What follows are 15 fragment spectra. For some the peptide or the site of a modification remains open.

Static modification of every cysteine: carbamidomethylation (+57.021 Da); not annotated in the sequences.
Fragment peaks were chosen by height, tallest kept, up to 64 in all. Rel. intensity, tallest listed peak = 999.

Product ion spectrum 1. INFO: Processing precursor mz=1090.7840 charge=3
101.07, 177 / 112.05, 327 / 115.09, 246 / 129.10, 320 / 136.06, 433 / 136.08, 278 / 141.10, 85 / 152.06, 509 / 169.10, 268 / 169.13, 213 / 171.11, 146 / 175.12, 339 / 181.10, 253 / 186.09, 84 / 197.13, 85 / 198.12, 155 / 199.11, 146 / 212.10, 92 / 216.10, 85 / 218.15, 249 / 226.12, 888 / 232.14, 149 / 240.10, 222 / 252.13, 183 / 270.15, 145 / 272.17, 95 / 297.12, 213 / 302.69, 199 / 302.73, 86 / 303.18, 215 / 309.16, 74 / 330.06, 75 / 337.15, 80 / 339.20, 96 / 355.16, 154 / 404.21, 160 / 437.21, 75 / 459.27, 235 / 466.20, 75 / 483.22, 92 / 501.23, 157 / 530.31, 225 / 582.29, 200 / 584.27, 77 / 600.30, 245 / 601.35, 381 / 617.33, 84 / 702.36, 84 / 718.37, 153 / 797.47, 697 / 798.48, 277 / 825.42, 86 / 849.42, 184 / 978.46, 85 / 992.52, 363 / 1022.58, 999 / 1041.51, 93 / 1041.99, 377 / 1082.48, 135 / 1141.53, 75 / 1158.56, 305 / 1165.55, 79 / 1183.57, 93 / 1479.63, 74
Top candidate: APTRFETTAS[+79.9663]NPAS[+79.9663]AQGDDDVEMTGGVADAK with an M+1 precursor [0.40] / APTRFET[+79.9663]TASNPAS[+79.9663]AQGDDDVEMTGGVADAK with an M+1 precursor [0.25] / APTRFETT[+79.9663]ASNPAS[+79.9663]AQGDDDVEMTGGVADAK with an M+1 precursor [0.20]
Positional isomers that this scan does not fully resolve.
Protein: WHIM1 domain-containing protein (NCU00412, Q7RYP9)
What each peak is (first sequence):
  218.15 y2
  404.21 y4
  617.33 y7
  718.37 y8
  849.42 y9
  978.46 y10
  1479.63 y15
  169.10 b2
  270.15 b3
  702.36 b6
  129.10 y1-18
  600.30 y7-17
  252.13 b3-18
  1158.56 b11-98
  141.10 a2
  101.07 immonium Q

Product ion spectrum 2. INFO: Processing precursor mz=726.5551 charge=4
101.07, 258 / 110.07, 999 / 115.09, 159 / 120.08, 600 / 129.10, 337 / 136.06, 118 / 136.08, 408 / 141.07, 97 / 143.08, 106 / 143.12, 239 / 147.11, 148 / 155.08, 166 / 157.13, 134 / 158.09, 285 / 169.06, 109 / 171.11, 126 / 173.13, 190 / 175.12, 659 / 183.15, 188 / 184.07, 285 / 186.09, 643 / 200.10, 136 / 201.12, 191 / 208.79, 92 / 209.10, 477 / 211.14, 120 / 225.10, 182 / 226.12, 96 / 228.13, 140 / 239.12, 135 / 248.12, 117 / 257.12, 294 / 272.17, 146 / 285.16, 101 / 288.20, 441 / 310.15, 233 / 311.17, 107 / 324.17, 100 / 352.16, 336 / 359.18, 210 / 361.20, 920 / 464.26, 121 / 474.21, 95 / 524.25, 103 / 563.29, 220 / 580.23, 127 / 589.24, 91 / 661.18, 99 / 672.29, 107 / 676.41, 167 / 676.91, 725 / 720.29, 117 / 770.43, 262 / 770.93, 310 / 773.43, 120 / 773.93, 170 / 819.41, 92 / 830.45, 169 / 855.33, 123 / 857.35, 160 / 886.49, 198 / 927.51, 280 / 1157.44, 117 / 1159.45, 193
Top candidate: unassigned

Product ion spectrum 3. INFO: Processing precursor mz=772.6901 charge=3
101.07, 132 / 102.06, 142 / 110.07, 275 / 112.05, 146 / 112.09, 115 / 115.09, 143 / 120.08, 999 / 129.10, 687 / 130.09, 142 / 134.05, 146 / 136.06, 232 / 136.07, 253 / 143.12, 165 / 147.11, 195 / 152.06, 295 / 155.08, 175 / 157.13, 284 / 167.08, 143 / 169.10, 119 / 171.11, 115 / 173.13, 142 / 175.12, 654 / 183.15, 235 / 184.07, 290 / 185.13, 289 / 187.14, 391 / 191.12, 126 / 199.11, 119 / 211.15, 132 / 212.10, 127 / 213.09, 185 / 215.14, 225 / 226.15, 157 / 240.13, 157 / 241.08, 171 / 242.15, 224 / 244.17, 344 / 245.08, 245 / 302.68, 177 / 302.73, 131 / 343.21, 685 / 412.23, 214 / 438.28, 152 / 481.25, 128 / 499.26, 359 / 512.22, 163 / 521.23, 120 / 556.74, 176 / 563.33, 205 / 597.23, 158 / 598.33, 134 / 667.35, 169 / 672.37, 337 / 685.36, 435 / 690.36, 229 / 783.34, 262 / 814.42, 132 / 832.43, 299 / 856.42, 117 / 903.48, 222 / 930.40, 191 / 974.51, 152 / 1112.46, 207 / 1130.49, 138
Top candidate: TLGPHTT[+79.9663]PSSALAAFSVSS[+79.9663]PAR with an M+1 precursor [0.65] / TLGPHT[+79.9663]TPSSALAAFSVSS[+79.9663]PAR with an M+1 precursor [0.15] / TLGPHTTPS[+79.9663]SALAAFSVSS[+79.9663]PAR with an M+1 precursor [0.10]
Positional isomers that this scan does not fully resolve.
Protein: HECT-type E3 ubiquitin transferase (NCU09866, V5IM79)
What each peak is (first sequence):
  175.12 y1
  343.21 y3
  783.34 y7
  215.14 b2
  1130.49 b11
  412.23 y4-98
  499.26 y5-98
  598.33 y6-98
  685.36 y7-98
  832.43 y8-98
  974.51 y10-98
  690.36 b7-98
  521.23 b10-18(2+)
  556.74 b11-18(2+)
  187.14 a2
  244.17 a3
  143.12 int. LG-28
  155.08 int. GP
  157.13 int. AL-28
  169.10 int. PA
  171.11 int. LG
  185.13 int. AL
  110.07 immonium H
  112.09 immonium R-17
  120.08 immonium F

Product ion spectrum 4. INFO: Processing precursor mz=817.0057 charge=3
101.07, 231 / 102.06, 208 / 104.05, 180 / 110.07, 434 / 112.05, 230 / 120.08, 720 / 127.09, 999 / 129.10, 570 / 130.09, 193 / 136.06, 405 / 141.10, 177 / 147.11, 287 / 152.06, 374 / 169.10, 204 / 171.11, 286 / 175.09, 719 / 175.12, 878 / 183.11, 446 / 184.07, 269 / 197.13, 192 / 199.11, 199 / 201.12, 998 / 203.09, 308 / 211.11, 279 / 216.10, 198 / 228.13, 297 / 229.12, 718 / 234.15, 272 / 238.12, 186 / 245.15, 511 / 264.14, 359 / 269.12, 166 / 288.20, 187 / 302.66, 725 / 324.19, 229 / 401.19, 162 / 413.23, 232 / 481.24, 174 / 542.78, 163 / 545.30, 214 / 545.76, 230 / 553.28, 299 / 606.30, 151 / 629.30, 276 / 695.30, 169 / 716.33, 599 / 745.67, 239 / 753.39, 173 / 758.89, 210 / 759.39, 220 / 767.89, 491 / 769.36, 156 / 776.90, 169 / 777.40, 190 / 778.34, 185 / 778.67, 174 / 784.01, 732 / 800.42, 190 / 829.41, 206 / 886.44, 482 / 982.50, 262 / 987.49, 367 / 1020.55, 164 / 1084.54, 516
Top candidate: DLEQGFRDDS[+79.9663]DEEIDDRTGR with an M+1 precursor [0.85]
Chemical formula: C94H147N30O45P | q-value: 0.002 | Protein: Uncharacterized protein (NCU01432, Q1K4S0)
What each peak is:
  175.12 y1
  245.15 y4(2+)
  302.66 y5(2+)
  481.24 y8(2+)
  545.76 y9(2+)
  229.12 b2
  695.30 y12-98(2+)
  211.11 b2-18
  201.12 a2
  784.01 parent-98(3+)
  101.07 immonium Q
  102.06 immonium E
  120.08 immonium F

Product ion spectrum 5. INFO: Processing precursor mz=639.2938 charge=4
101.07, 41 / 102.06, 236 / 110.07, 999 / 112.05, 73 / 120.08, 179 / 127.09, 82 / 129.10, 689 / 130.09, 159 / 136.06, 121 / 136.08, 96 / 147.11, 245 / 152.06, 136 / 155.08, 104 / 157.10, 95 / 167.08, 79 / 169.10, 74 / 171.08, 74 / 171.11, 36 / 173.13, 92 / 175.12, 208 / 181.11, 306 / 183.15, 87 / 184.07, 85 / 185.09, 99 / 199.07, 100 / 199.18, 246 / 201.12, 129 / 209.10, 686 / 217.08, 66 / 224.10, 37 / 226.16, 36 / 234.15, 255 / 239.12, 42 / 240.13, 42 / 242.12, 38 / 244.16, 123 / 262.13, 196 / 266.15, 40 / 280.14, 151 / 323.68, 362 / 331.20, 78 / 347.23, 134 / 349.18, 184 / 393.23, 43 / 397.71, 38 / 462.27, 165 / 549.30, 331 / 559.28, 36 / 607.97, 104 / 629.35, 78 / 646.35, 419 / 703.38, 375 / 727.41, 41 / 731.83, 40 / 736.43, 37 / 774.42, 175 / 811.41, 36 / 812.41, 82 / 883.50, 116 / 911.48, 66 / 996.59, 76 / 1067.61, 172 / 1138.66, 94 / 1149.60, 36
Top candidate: KGS[+79.9663]SVKEGHNEAGTTSEAGPSLSSR with an M+1 precursor [0.25] / KGSS[+79.9663]VKEGHNEAGTTSEAGPSLSSR with an M+1 precursor [0.20] / KGSSVKEGHNEAGT[+79.9663]TSEAGPSLSSR with an M+1 precursor [0.20] / KGSSVKEGHNEAGTTS[+79.9663]EAGPSLSSR with an M+1 precursor [0.10]
Positional isomers that this scan does not fully resolve.
What each peak is (first sequence):
  175.12 y1
  349.18 y3
  462.27 y4
  549.30 y5
  646.35 y6
  323.68 y6(2+)
  703.38 y7
  774.42 y8
  731.83 b14(2+)
  266.15 y5-18(2+)
  169.10 b2-17
  224.10 int. GPS-18
  242.12 int. GPS
  102.06 immonium E
  110.07 immonium H

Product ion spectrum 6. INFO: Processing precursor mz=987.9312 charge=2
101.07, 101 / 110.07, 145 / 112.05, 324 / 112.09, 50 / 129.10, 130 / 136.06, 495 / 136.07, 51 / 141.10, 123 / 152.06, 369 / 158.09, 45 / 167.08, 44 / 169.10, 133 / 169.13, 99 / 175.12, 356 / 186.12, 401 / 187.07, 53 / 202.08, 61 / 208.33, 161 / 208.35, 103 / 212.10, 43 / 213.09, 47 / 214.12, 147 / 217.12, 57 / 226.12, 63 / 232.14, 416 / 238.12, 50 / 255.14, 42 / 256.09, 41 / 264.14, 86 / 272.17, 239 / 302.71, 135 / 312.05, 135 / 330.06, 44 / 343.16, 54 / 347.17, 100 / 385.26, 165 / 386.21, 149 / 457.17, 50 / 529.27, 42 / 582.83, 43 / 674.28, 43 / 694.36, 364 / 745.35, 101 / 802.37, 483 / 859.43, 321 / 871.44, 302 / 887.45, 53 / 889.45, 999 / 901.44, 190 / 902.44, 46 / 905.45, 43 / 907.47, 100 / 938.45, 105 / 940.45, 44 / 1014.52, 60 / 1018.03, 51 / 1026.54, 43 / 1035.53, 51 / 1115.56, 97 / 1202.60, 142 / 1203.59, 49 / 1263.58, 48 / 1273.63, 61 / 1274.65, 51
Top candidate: SGGSGEQASTLVGSES[+79.9663]IDGR with an M+1 precursor [0.85] / SGGSGEQASTLVGS[+79.9663]ESIDGR with an M+1 precursor [0.10]
Positional isomers that this scan does not fully resolve.
Chemical formula: C74H125N24O37P | Protein: Uncharacterized protein (NCU04053, Q7RZG3)
What each peak is (first sequence):
  175.12 y1
  232.14 y2
  347.17 y3
  202.08 b3
  674.28 b8
  158.09 y1-17
  529.27 y5-98
  745.35 y7-98
  802.37 y8-98
  901.44 y9-98
  1014.52 y10-98
  1115.56 y11-98
  1202.60 y12-98
  1273.63 y13-98
  457.17 b6-18
  101.07 immonium Q
  112.09 immonium R-17

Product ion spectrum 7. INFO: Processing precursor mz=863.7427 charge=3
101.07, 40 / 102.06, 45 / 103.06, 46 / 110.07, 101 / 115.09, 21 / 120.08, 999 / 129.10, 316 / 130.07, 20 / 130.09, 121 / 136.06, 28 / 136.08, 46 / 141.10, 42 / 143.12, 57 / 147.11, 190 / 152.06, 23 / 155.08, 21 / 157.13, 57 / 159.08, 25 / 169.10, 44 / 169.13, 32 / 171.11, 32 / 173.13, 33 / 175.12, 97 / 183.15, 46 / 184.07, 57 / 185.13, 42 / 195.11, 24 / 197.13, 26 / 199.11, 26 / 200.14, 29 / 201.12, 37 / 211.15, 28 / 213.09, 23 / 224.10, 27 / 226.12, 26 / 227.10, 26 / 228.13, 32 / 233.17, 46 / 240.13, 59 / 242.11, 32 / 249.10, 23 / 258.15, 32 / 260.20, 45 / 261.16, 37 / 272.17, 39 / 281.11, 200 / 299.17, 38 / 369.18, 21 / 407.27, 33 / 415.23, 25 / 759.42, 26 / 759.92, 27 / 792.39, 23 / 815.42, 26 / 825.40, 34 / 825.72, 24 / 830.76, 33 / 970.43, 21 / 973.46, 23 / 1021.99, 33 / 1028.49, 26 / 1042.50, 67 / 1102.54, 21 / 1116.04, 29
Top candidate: ASTEQNGVADRRPS[+79.9663]NEFIEFLK with an M+1 precursor [0.80] / AST[+79.9663]EQNGVADRRPSNEFIEFLK with an M+1 precursor [0.05]
Positional isomers that this scan does not fully resolve.
Protein: Involucrin repeat protein (NCU02793, V5IRA6)
What each peak is (first sequence):
  147.11 y1
  260.20 y2
  407.27 y3
  159.08 b2
  970.43 b17(2+)
  129.10 y1-18
  130.09 y1-17
  759.42 y12-98(2+)
  242.11 b3-18
  1042.50 b19-98(2+)
  1116.04 b20-98(2+)
  830.76 parent-98(3+)
  143.12 int. VA-28
  171.11 int. VA
  228.13 int. GVA
  233.17 int. FI-28
  261.16 int. FI
  101.07 immonium Q
  102.06 immonium E
  120.08 immonium F
  759.92 y12-98(2+) iso1

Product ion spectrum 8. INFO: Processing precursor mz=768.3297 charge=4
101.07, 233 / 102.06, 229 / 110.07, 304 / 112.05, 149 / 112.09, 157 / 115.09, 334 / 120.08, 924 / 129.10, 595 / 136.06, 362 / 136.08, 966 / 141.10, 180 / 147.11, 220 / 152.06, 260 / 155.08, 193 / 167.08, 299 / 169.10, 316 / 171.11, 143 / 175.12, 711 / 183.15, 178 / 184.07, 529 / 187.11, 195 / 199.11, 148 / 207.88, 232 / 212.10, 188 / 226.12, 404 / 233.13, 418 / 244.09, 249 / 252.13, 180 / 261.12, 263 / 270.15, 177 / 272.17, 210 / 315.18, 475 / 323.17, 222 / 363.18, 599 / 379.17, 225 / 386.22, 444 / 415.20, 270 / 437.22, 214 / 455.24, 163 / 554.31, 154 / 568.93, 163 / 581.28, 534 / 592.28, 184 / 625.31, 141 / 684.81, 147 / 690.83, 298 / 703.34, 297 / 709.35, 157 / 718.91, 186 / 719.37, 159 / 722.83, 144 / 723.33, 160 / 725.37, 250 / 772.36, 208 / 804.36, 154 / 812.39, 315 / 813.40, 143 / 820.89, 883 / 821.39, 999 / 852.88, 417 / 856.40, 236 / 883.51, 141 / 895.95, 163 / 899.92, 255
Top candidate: GGSGRPSPPNGY[+79.9663]SAPYM[+15.9949]NGGGRPSPPDGMR with an M+1 precursor [0.80]
What each peak is:
  175.12 y1
  363.18 y3
  856.40 y8
  592.28 y12(2+)
  722.83 y14(2+)
  804.36 y15(2+)
  852.88 y16(2+)
  568.93 y16(3+)
  415.20 b5
  690.83 y14-64(2+)
  772.36 y15-64(2+)
  820.89 y16-64(2+)
  184.07 b3-18
  581.28 b7-18
  112.09 immonium R-17
  136.08 immonium Y
  723.33 y14(2+) iso1
  821.39 y16-64(2+) iso1

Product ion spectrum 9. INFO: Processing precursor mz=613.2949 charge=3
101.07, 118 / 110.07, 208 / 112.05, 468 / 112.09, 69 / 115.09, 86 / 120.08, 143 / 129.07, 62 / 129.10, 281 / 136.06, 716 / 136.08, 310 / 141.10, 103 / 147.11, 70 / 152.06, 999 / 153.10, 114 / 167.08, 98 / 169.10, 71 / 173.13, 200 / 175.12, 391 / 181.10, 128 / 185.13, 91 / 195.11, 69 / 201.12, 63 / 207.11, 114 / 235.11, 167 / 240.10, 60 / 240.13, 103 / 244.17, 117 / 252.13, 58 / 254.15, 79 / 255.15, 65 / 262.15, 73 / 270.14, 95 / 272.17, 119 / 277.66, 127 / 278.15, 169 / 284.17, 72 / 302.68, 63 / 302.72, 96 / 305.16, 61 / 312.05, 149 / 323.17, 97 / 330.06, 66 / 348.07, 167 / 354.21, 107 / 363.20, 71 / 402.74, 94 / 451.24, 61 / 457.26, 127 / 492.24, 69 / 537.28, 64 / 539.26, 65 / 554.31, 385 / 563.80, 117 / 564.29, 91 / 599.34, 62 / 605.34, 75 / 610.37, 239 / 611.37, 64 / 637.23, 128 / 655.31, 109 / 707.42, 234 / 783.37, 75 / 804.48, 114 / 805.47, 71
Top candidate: no reliable match

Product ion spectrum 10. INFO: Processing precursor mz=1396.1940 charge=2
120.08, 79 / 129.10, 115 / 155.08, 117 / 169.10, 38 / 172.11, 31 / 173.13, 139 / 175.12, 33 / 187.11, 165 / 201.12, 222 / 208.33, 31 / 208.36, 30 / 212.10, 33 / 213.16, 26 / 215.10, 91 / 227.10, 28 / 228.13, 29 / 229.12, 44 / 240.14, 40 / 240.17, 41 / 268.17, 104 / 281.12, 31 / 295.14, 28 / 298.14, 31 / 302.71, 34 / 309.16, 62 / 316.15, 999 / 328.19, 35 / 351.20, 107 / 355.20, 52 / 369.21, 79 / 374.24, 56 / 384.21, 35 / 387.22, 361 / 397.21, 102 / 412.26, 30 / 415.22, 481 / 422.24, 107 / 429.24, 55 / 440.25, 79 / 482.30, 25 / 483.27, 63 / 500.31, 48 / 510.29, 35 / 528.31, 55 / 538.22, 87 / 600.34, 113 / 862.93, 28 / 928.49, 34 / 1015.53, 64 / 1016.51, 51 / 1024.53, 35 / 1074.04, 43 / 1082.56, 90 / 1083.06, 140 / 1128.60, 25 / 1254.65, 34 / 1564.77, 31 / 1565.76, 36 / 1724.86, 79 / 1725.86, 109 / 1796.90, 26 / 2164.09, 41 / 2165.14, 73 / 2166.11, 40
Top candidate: SLDVIPGLTAPNSTAGS[+79.9663]ISGRDPEKQV with an M+2 precursor [0.70] / SLDVIPGLTAPNS[+79.9663]TAGSISGRDPEKQV with an M+2 precursor [0.10] / SLDVIPGLTAPNST[+79.9663]AGSISGRDPEKQV with an M+2 precursor [0.05]
Positional isomers that this scan does not fully resolve.
Protein: Ammonium transporter (NCU01065, Q1K8A3)
What each peak is (first sequence):
  374.24 y3
  600.34 y5
  928.49 y8
  1015.53 y9
  1128.60 y10
  201.12 b2
  316.15 b3
  415.22 b4
  528.31 b5
  228.13 y2-18
  229.12 y2-17
  1254.65 y12-98
  1724.86 y17-98
  862.93 y17-98(2+)
  2164.09 y22-98
  1082.56 y22-98(2+)
  298.14 b3-18
  397.21 b4-18
  510.29 b5-18
  173.13 a2
  387.22 a4
  500.31 a5
  155.08 int. PG
  169.10 int. AP
  187.11 int. DV-28
  212.10 int. PN
  213.16 int. VI
  215.10 int. DV
  227.10 int. PE
  268.17 int. IPG
  328.19 int. LDV
  355.20 int. PEK
  369.21 int. PGLT
  440.25 int. PGLTA
  1083.06 y22-98(2+) iso1
  1725.86 y17-98 iso1

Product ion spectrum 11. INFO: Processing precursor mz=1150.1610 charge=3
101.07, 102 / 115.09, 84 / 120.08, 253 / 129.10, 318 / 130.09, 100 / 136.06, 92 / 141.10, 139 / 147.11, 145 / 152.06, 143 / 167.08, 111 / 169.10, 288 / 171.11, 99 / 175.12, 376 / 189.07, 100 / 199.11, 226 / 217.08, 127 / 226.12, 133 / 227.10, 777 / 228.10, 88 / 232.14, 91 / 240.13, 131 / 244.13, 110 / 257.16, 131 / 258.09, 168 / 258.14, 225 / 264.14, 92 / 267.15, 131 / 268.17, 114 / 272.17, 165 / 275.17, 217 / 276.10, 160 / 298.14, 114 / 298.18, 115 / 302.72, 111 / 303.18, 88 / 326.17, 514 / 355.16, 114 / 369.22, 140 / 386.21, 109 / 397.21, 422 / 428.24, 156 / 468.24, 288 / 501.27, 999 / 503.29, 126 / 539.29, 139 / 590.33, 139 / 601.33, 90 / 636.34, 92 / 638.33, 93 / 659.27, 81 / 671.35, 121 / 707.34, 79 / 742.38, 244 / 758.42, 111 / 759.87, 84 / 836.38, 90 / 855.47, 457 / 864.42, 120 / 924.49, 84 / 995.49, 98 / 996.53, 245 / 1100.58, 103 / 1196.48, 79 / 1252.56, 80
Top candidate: TDT[+79.9663]DPFGPDDSLTGSAILGGAQDNS[+79.9663]PPASSLQR with an M+1 precursor [0.30] / TDTDPFGPDDS[+79.9663]LTGSAILGGAQDNS[+79.9663]PPASSLQR with an M+1 precursor [0.20] / T[+79.9663]DTDPFGPDDSLTGSAILGGAQDNS[+79.9663]PPASSLQR with an M+1 precursor [0.10] / TDTDPFGPDDSLTGS[+79.9663]AILGGAQDNS[+79.9663]PPASSLQR with an M+1 precursor [0.10]
Positional isomers that this scan does not fully resolve.
What each peak is (first sequence):
  175.12 y1
  303.18 y2
  503.29 y4
  590.33 y5
  758.42 y7
  855.47 y8
  428.24 y8(2+)
  217.08 b2
  924.49 y9-98
  659.27 b6-98
  101.07 immonium Q
  120.08 immonium F

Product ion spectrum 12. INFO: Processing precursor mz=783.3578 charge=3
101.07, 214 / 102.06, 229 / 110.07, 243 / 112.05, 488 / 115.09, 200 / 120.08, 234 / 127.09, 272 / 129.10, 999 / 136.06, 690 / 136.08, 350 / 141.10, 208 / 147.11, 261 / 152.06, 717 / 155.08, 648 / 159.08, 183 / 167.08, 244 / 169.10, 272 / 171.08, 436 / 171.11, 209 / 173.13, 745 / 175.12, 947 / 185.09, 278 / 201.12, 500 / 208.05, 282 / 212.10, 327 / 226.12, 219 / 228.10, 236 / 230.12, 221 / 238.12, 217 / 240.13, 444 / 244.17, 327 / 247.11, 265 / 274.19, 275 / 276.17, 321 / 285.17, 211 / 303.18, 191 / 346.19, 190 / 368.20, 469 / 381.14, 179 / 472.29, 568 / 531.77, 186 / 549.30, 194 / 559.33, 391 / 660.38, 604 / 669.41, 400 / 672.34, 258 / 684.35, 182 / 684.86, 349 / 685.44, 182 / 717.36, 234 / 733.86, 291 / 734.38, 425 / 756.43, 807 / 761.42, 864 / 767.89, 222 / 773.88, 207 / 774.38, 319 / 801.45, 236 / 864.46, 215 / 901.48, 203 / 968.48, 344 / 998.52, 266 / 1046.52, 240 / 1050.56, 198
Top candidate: RQTGMGALGS[+79.9663]TSGPGM[+15.9949]TTSPVTR with an M+2 precursor [0.50] / RQT[+79.9663]GM[+15.9949]GALGSTSGPGMTTSPVTR with an M+2 precursor [0.25] / RQTGM[+15.9949]GALGS[+79.9663]TSGPGMTTSPVTR with an M+2 precursor [0.10]
Positional isomers that this scan does not fully resolve.
Protein: phosphoinositide 5-phosphatase (NCU03298, Q7SEP4)
What each peak is (first sequence):
  175.12 y1
  276.17 y2
  472.29 y4
  559.33 y5
  660.38 y6
  761.42 y7
  531.77 y10(2+)
  285.17 b2
  901.48 y9-64
  773.88 y16-98(2+)
  368.20 b3-18
  212.10 int. GPG
  101.07 immonium Q

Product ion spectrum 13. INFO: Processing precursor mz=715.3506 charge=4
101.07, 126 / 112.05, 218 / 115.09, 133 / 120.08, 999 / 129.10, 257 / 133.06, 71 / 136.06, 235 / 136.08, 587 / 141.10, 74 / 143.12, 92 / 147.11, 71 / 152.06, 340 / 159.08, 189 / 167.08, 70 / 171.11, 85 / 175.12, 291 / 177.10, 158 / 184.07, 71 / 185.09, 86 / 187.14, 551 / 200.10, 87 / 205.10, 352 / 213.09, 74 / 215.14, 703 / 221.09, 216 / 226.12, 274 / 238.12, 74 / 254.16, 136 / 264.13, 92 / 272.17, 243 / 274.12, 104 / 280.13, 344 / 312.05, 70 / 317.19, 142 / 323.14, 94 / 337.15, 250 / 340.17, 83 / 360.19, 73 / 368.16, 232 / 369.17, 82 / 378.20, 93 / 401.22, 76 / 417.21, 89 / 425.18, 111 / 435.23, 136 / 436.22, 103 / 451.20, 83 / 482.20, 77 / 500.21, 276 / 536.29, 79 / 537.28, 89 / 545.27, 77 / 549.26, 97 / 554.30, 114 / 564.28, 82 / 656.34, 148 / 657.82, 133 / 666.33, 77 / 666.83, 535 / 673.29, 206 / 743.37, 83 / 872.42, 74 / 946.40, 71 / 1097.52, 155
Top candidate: QRAPTITIDTTAVS[+79.9663]PQPQESPESAPR with an M+1 precursor [0.55] / QRAPTIT[+79.9663]IDTTAVSPQPQESPESAPR with an M+1 precursor [0.15] / QRAPTITIDTT[+79.9663]AVSPQPQESPESAPR with an M+1 precursor [0.10] / QRAPTITIDT[+79.9663]TAVSPQPQESPESAPR with an M+1 precursor [0.10]
Positional isomers that this scan does not fully resolve.
Protein: Calcium-transporting ATPase (nca-2, Q1K6I5)
What each peak is (first sequence):
  175.12 y1
  272.17 y2
  656.34 y6
  743.37 y7
  872.42 y8
  1097.52 y10
  549.26 y10(2+)
  554.30 b5
  254.16 y2-18
  536.29 b5-18
  537.28 b5-17
  101.07 a1

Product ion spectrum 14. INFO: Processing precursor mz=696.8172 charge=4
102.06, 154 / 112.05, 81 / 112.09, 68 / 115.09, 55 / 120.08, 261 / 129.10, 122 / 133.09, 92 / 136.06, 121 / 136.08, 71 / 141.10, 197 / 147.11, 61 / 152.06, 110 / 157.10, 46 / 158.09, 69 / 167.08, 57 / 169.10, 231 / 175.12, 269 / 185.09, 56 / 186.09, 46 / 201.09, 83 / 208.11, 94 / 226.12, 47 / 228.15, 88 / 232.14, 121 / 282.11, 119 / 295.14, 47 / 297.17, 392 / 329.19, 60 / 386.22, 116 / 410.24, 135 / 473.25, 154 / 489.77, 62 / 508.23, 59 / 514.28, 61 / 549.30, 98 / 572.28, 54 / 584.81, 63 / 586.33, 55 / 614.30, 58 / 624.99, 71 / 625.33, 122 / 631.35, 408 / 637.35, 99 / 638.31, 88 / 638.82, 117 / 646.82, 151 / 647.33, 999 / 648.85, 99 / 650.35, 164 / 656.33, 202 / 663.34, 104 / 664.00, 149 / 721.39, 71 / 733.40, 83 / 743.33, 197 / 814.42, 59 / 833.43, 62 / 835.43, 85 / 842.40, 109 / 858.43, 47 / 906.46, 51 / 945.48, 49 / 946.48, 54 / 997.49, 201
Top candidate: S[+79.9663]GRASKPST[+79.9663]PATGTFAEAANATTTTAR with an M+1 precursor [0.15] / S[+79.9663]GRAS[+79.9663]KPSTPATGTFAEAANATTTTAR with an M+1 precursor [0.10] / S[+79.9663]GRASKPS[+79.9663]TPATGTFAEAANATTTTAR with an M+1 precursor [0.05]
Positional isomers that this scan does not fully resolve.
What each peak is (first sequence):
  175.12 y1
  549.30 y5
  650.35 y6
  721.39 y7
  835.43 y8
  906.46 y9
  158.09 y1-17
  228.15 y2-18
  329.19 y3-18
  102.06 immonium E
  112.09 immonium R-17
  120.08 immonium F

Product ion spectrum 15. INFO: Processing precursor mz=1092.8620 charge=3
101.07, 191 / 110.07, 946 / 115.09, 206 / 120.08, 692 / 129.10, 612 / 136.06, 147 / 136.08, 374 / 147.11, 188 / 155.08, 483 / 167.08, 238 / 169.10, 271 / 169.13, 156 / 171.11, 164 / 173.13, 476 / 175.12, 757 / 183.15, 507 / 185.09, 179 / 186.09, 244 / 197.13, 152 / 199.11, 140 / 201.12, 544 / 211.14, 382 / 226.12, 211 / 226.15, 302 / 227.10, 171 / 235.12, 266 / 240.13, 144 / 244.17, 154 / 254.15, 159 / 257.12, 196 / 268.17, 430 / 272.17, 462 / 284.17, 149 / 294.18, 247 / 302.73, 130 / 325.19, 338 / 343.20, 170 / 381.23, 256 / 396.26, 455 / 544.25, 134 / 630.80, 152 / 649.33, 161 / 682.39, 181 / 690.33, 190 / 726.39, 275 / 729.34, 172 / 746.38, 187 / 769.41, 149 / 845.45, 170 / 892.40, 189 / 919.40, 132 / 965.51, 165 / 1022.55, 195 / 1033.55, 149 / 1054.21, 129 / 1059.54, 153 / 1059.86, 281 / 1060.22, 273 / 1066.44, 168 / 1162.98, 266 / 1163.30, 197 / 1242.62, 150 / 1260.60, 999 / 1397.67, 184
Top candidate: KPGLPTTMASQNAAGQLLHPGTIYGQGNES[+79.9663]R with an M+2 precursor [0.90]
Chemical formula: C136H221N42O48PS | Protein: Chitin synthase 4 (chs-4, Q01285)
What each peak is:
  175.12 y1
  226.15 b2
  396.26 b4
  649.33 b13(2+)
  544.25 y5-98
  729.34 y7-98
  892.40 y8-98
  1260.60 y12-98
  630.80 y12-98(2+)
  1397.67 y13-98
  1059.54 parent-98(3+)
  257.12 int. NAA
  268.17 int. PGL
  101.07 immonium Q
  110.07 immonium H
  136.08 immonium Y

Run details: The sample is from Neurospora crassa. Enzyme: trypsin. Acquisition instrument: Q Exactive.